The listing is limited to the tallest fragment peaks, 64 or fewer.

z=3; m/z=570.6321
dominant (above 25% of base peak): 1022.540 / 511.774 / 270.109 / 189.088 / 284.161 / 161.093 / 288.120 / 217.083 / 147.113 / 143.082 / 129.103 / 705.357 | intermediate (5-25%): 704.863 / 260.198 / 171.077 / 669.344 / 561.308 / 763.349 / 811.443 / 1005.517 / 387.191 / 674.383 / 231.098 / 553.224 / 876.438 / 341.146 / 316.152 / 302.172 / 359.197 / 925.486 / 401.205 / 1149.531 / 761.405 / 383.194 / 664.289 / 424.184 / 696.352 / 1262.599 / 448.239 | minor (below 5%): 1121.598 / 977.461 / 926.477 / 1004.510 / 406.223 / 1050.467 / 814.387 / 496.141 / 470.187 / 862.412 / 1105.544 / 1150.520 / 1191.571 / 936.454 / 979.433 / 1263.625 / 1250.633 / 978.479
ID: STIASEVPNHNSNVLK 99%
Modifications: none; Formula: C72H120N22O26; Matched intensity: 75%; Cleavages seen: 10 of 15; Protein match: ATP-dependent protease ATPase subunit ClpY (PF3D7_0907400, Q8I377); Residues: 424-439; Taxon: Plasmodium falciparum; Precursor neutral mass: 1708.874 Da; Order not shown by the fragments: S1-T2, S5-E6, N11-V14
Peak annotations:
129.10 y1-H2O
147.11 y1
161.09 a2
171.08 b2-H2O
189.09 b2
217.08 SE internal
260.20 y2
270.11 ASE-H2O internal
284.16 b3-H2O
288.12 ASE internal
302.17 b3
316.15 SEV internal
401.21 IASE internal
406.22 y7(2+)
511.77 y9(2+)
561.31 y10(2+)
669.34 y12(2+)
674.38 y6
696.35 y13-NH3(2+)
704.86 y13(2+)
761.41 y14(2+)
811.44 y7
925.49 y8
1005.52 y9-NH3
1022.54 y9
1121.60 y10

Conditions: Sample: Plasmodium falciparum 3D7. The study identifies proteins associated with var virulence gene regulatory elements in Plasmodium falciparum by targeting a tagged, catalytically inactive Cas9 to var promoters or introns, cross-linking, and immunoprecipitating chromatin for label-free proteomics. A non-targeted dCas9 strain served as background control, with replicate immunoprecipitations per strain. Conditions of this sample: strain: 3D7. Cleaved with trypsin. Tandem mass spectra were obtained on Q Exactive HF-X by means of HCD fragmentation.